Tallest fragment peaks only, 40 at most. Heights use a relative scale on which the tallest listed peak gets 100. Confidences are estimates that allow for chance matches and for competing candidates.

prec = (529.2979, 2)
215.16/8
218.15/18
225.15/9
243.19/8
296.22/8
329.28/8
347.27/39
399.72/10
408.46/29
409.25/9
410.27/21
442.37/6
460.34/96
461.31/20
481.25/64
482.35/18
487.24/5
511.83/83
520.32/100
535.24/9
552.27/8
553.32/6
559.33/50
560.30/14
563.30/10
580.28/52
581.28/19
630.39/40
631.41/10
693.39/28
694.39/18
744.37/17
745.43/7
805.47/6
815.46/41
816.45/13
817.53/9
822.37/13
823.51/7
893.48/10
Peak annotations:
215.16,a2
218.15,y2
225.15,b2-H2O
243.19,b2
296.22,b3-H2O
329.28,y3-H2O
347.27,y3
408.46,y8²⁺
410.27,b4-H2O
442.37,y4-H2O
460.34,y4
461.31,y4 iso1
481.25,b5-H2O
482.35,b5-H2O iso1
520.32,precursor-H2O²⁺
559.33,y5
560.30,y5 iso1
580.28,b6-H2O
630.39,y6
631.41,y6 iso1
693.39,b7-H2O
744.37,y7
745.43,y7 iso1
815.46,y8
816.45,y8 iso1
822.37,b8-H2O
893.48,b9-H2O
Possible peptides: {"EIANAVLEAK": "99%"}
Modifications: none | Chemical formula: C46H80N12O16 | Theoretical neutral mass: 1056.5815 Da | Error: -0.3 ppm | Order not fixed by the main ion series: E1-I2, A9-K10

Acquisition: Species in the dataset: Bathymodiolus thermophilus and Bathymodiolus azoricus. Experimental condition: material: gill tissue. The digestion used trypsin. Low-resolution MS/MS; allow 0.5 m/z on fragment masses.